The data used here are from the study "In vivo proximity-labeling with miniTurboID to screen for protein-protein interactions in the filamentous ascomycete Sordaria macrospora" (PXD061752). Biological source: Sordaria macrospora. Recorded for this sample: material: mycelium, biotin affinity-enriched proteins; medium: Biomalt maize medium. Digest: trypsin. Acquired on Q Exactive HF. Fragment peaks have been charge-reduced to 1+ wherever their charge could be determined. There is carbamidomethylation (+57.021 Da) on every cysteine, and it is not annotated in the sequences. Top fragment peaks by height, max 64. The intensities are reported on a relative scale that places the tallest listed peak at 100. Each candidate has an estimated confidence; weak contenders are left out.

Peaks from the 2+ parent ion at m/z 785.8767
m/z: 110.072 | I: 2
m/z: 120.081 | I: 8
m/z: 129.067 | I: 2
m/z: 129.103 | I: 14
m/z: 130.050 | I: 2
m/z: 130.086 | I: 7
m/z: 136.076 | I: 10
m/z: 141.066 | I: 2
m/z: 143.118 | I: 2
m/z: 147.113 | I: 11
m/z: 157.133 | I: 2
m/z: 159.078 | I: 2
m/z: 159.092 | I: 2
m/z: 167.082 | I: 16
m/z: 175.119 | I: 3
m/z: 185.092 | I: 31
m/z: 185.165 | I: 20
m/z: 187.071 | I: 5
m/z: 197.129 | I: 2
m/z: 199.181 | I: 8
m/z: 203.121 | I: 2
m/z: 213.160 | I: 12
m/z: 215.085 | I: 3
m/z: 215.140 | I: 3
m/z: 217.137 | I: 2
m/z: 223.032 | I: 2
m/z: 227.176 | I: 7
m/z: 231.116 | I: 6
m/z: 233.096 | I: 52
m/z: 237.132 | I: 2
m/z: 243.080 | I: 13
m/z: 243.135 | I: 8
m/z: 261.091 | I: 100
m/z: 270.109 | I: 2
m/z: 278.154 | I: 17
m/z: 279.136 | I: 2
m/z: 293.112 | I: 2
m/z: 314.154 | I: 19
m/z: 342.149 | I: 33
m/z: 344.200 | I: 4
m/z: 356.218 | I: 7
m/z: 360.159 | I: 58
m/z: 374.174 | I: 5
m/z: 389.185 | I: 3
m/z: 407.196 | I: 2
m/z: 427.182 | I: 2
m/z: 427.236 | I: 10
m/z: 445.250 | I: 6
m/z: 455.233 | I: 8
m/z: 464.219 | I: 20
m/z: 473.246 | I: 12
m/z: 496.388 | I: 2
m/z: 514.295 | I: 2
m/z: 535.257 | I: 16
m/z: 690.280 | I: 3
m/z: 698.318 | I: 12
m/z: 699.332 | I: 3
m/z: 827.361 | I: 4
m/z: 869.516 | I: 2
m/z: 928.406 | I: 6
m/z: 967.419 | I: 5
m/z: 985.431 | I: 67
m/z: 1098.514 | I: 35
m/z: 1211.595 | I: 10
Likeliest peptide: EMVILGTEYAGEMK, very strong, 99%
Theoretical neutral mass: 1569.7419 Da
Cleavages seen: 12 of 13
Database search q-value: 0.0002
Organism: Sordaria macrospora
Assignments:
m/z: 110.072 | I: 2 n/a
m/z: 120.081 | I: 8 n/a
m/z: 129.067 | I: 2 internal-AG
m/z: 129.103 | I: 14 y1-H2O
m/z: 130.050 | I: 2 n/a
m/z: 130.086 | I: 7 y1-NH3
m/z: 136.076 | I: 10 imm. Y
m/z: 141.066 | I: 2 internal-GT-H2O
m/z: 143.118 | I: 2 n/a
m/z: 147.113 | I: 11 y1
m/z: 157.133 | I: 2 n/a
m/z: 159.078 | I: 2 internal-GT
m/z: 159.092 | I: 2 n/a
m/z: 167.082 | I: 16 n/a
m/z: 175.119 | I: 3 n/a
m/z: 185.092 | I: 31 n/a
m/z: 185.165 | I: 20 internal-VI-CO
m/z: 187.071 | I: 5 internal-GE
m/z: 197.129 | I: 2 n/a
m/z: 199.181 | I: 8 internal-IL-CO
m/z: 203.121 | I: 2 internal-MV-CO
m/z: 213.160 | I: 12 internal-VI
m/z: 215.085 | I: 3 n/a
m/z: 215.140 | I: 3 n/a
m/z: 217.137 | I: 2 n/a
m/z: 223.032 | I: 2 n/a
m/z: 227.176 | I: 7 internal-IL
m/z: 231.116 | I: 6 internal-MV
m/z: 233.096 | I: 52 a2
m/z: 237.132 | I: 2 n/a
m/z: 243.080 | I: 13 b2-H2O
m/z: 243.135 | I: 8 n/a
m/z: 261.091 | I: 100 b2
m/z: 270.109 | I: 2 n/a
m/z: 278.154 | I: 17 y2
m/z: 279.136 | I: 2 n/a
m/z: 293.112 | I: 2 internal-EY
m/z: 314.154 | I: 19 n/a
m/z: 342.149 | I: 33 b3-H2O
m/z: 344.200 | I: 4 internal-MVI
m/z: 356.218 | I: 7 n/a
m/z: 360.159 | I: 58 b3
m/z: 374.174 | I: 5 n/a
m/z: 389.185 | I: 3 y3-H2O
m/z: 407.196 | I: 2 y3
m/z: 427.182 | I: 2 n/a
m/z: 427.236 | I: 10 n/a
m/z: 445.250 | I: 6 a4
m/z: 455.233 | I: 8 b4-H2O
m/z: 464.219 | I: 20 y4
m/z: 473.246 | I: 12 b4
m/z: 496.388 | I: 2 n/a
m/z: 514.295 | I: 2 n/a
m/z: 535.257 | I: 16 y5
m/z: 690.280 | I: 3 n/a
m/z: 698.318 | I: 12 y6
m/z: 699.332 | I: 3 n/a
m/z: 827.361 | I: 4 y7
m/z: 869.516 | I: 2 n/a
m/z: 928.406 | I: 6 y8
m/z: 967.419 | I: 5 y9-H2O
m/z: 985.431 | I: 67 y9
m/z: 1098.514 | I: 35 y10
m/z: 1211.595 | I: 10 y11